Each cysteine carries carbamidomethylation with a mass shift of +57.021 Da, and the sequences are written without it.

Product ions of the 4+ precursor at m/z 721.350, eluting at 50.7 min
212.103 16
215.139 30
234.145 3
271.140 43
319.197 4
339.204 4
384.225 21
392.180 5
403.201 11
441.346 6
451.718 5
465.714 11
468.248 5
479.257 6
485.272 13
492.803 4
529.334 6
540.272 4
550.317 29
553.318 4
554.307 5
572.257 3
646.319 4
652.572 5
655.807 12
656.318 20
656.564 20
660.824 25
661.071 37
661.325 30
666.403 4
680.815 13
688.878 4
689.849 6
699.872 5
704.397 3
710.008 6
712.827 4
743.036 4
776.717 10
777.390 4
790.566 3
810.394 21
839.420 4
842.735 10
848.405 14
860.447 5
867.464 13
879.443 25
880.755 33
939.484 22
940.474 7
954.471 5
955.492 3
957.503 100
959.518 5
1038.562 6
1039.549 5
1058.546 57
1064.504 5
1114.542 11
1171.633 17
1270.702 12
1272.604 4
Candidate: EIPNTTVSNFRGSMGNSIMRPNSSASK (prob. 0.90)
Mods: none | Chemical formula: C118H196N38O42S2 | Theoretical neutral mass: 2881.3811 Da | Bonds covered: 8 of 26 | Taxon: Homo sapiens | Measured neutral mass: 2881.371 Da
Peaks accounted for:
212.103 16 ?
215.139 30 a(2)+
234.145 3 y(2)+
271.140 43 ?
319.197 4 ?
339.204 4 ?
384.225 21 ?
392.180 5 ?
403.201 11 ?
441.346 6 ?
451.718 5 ?
465.714 11 ?
468.248 5 ?
479.257 6 ?
485.272 13 ?
492.803 4 ?
529.334 6 ?
540.272 4 ?
550.317 29 ?
553.318 4 ?
554.307 5 ?
572.257 3 ?
646.319 4 y(12)++
652.572 5 ?
655.807 12 ?
656.318 20 b(6)+
656.564 20 ?
660.824 25 y(25)++++
661.071 37 y(25)++++ isotope
661.325 30 y(25)++++ 2nd isotope
666.403 4 ?
680.815 13 ?
688.878 4 ?
689.849 6 ?
699.872 5 ?
704.397 3 ?
710.008 6 y(20)+++
712.827 4 ?
743.036 4 y(21)+++
776.717 10 y(22)+++
777.390 4 ?
790.566 3 ?
810.394 21 y(23)+++
839.420 4 ?
842.735 10 ?
848.405 14 y(24)+++
860.447 5 ?
867.464 13 ?
879.443 25 ?
880.755 33 y(25)+++
939.484 22 ?
940.474 7 ?
954.471 5 ?
955.492 3 ?
957.503 100 ?
959.518 5 ?
1038.562 6 ?
1039.549 5 ?
1058.546 57 ?
1064.504 5 y(20)++
1114.542 11 ?
1171.633 17 ?
1270.702 12 ?
1272.604 4 ?

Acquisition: The biological source of the sample is Homo sapiens. Sample details: strain: U2OS; treatment: hydroxyurea; time: 24 h; extract: His10-SUMO-2 conjugate purification (denaturing). Protein digestion was performed with trypsin. Fragmented by HCD.